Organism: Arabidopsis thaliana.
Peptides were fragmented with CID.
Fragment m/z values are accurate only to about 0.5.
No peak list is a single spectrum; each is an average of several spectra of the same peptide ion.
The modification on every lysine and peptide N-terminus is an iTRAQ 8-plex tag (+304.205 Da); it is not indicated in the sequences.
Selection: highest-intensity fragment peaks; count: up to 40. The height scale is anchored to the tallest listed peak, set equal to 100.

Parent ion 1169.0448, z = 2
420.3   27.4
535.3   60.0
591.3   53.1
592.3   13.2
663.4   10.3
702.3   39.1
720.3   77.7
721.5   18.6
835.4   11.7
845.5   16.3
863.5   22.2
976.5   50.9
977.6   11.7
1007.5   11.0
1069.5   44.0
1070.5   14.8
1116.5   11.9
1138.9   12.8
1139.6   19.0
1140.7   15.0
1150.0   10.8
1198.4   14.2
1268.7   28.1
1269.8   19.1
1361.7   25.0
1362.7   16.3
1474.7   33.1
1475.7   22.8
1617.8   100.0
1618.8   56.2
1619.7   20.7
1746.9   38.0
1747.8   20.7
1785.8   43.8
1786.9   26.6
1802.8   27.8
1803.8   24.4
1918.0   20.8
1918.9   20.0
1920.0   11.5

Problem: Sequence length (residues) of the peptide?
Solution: The peptide is 17 residues long.

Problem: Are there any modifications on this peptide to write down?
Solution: No, none.

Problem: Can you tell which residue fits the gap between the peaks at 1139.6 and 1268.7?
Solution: Measured gap 129.1 versus residue mass 129.0: a match to glutamate (E).

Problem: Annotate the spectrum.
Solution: 591.3: y5, 720.3: y6, 835.4: y7, 1069.5: y9, 1198.4: y10, 1361.7: y11, 1474.7: y12, 1802.8: y15, 1918.0: y16, 420.3: b1, 535.3: b2, 663.4: b3, 863.5: b5, 976.5: b6, 1139.6: b7, 1268.7: b8, 1617.8: b11, 1746.9: b12, 702.3: y6-18, 1785.8: y15-17, 845.5: b5-18, 592.3: y5+i, 721.5: y6+i, 977.6: b6+i, 1070.5: y9+i, 1140.7: b7+i, 1269.8: b8+i, 1362.7: y11+i, 1475.7: y12+i, 1618.8: b11+i, 1747.8: b12+i, 1786.9: y15-17+i, 1803.8: y15+i, 1918.9: y16+i

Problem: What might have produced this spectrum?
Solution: DDQTVLYESFDEPFDGR
P(correct): 0.99

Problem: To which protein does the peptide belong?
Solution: Calnexin homolog 1 (CNX1, P29402), residues 26 to 42.

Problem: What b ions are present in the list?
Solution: b1, b2, b3, b5, b6, b7, b8, b11 and b12.

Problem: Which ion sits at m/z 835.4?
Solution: The ion y7 accounts for m/z 835.4: the last 7 residues (DEPFDGR), charge 1+.